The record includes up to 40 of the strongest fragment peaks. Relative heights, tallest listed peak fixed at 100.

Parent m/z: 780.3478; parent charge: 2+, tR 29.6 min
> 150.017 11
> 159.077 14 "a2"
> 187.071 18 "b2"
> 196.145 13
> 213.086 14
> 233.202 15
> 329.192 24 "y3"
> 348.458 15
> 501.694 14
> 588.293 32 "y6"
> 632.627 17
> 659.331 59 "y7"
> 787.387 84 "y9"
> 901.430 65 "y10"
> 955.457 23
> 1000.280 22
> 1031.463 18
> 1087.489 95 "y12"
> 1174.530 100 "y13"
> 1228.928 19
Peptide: GEAGASGENGAAGAMGPR 90%
Calculated mass: 1558.6794 Da
Precursor mass error: +1.0 ppm
Explained intensity: 73%
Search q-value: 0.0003
Precursor neutral mass: 1558.681 Da
Residues the ladder does not order: G1-E2, A3-A5, G7-E8, G10-A11, G13-M15, G16-R18

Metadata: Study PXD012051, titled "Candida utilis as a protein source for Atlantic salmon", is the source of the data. The sample under study is from Salmo salar. Cleavage enzyme: trypsin. Acquisition instrument: Q Exactive.